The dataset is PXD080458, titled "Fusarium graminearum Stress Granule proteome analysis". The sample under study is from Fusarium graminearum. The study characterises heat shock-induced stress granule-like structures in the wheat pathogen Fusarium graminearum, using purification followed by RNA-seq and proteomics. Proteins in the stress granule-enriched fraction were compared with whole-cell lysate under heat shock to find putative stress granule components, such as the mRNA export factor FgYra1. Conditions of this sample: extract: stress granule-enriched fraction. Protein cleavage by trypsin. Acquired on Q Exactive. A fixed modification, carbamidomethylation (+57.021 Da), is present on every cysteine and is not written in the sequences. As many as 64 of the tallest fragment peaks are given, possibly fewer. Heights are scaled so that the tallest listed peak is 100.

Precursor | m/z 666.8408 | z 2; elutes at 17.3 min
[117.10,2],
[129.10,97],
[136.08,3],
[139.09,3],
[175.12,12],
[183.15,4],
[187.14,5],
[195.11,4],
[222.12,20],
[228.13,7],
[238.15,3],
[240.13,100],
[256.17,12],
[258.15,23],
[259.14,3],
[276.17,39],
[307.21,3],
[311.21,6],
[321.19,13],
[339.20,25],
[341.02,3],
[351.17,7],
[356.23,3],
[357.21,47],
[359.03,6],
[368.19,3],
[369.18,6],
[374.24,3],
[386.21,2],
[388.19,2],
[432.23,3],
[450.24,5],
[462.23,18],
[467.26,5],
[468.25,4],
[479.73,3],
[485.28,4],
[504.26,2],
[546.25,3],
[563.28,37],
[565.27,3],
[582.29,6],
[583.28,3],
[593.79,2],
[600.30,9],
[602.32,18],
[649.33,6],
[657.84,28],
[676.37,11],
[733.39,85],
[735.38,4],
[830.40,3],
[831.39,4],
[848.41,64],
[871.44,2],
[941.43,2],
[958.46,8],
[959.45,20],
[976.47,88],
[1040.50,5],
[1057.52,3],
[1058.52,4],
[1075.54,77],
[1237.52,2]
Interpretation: EKVQDGITGETR [0.99]
Modified residues: none
Calculated mass: 1331.6681 Da
Intensity explained: 76%
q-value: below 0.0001
Protein match: Protein kinase domain-containing protein (FUG_LOCUS122030, A0A2H3HJG0)
Protein positions: 20-31
Taxon: Gibberella zeae
Precursor neutral mass: 1331.667 Da
Annotated peaks:
* 175.12 = y1
* 228.13 = internal-VQ
* 240.13 = b2-H2O
* 258.15 = b2
* 259.14 = y2-NH3
* 276.17 = y2
* 339.20 = b3-H2O
* 356.23 = internal-KVQ
* 357.21 = b3
* 388.19 = y3-NH3
* 462.23 = y4
* 467.26 = b4-H2O
* 468.25 = b4-NH3
* 479.73 = y9-H2O++
* 485.28 = b4
* 546.25 = y5-NH3
* 563.28 = y5
* 582.29 = b5-H2O
* 600.30 = b5
* 602.32 = y11++
* 657.84 = prec-H2O++
* 676.37 = y6
* 733.39 = y7
* 830.40 = y8-H2O
* 831.39 = y8-NH3
* 848.41 = y8
* 958.46 = y9-H2O
* 959.45 = y9-NH3
* 976.47 = y9
* 1040.50 = b10-NH3
* 1057.52 = b10
* 1058.52 = y10-NH3
* 1075.54 = y10